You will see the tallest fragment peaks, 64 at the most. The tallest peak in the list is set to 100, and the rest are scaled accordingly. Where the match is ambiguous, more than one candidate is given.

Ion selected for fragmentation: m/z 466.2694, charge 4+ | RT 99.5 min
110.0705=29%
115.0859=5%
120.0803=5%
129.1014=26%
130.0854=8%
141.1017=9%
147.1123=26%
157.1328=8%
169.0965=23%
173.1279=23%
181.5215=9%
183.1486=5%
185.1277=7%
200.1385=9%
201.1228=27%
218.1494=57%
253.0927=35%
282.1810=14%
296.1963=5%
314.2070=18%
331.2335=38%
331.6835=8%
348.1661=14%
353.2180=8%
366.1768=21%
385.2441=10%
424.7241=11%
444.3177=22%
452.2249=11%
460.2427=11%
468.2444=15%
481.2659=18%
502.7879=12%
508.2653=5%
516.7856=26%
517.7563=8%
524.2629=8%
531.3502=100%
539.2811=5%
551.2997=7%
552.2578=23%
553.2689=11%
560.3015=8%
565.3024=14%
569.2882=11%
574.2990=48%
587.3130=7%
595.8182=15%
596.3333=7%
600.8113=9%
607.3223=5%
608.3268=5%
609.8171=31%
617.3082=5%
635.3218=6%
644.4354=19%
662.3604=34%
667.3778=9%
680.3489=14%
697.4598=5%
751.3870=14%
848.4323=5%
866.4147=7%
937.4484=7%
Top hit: HDLWKPALADALSLIAK
How sure: near certain
Modified residues: none; Elemental formula: C87H140N22O23; Monoisotopic mass: 1861.0462 Da; Share of listed intensity explained: 73%; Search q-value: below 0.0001; From protein: Citrate synthase (TGME49_268890, S8GIJ1); Location: 285-301; Measured neutral mass: 1861.048 Da
Fragment matches: y5+ = 531.3502 | y2+ = 218.1494 | b10++ = 574.2990 | y3+ = 331.2335 | b2+ = 253.0927 | b11++ = 609.8171 | immonium H = 110.0705 | y2-NH3+ = 201.1228 | y1-H2O+ = 129.1014 | y1+ = 147.1123 | b9++ = 516.7856 | b4+ = 552.2578 | internal-PA = 169.0965 | y4+ = 444.3177 | b3+ = 366.1768 | y6+ = 644.4354 | y3-NH3+ = 314.2070 | b8++ = 481.2659 | internal-PALAD = 468.2444 | internal-PAL = 282.1810 | b3-H2O+ = 348.1661 | b5+ = 680.3489 | b7++ = 424.7241 | internal-ALSL = 385.2441 | internal-PA-CO = 141.1017 | b11-H2O++ = 600.8113 | y2-H2O+ = 200.1385 | internal-AL-CO = 157.1328 | y1-NH3+ = 130.0854 | internal-PALA = 353.2180 | a4+ = 524.2629 | internal-AL = 185.1277 | internal-PALADA = 539.2811 | y7-H2O+ = 697.4598 | b7+ = 848.4323

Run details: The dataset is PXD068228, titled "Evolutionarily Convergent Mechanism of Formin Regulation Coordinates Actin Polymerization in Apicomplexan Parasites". Organism: Toxoplasma gondii ME49. Sample conditions: strain: ME49; extract: in-gel tryptic digest. The enzyme used for digestion was trypsin. MS instrument: Orbitrap Eclipse.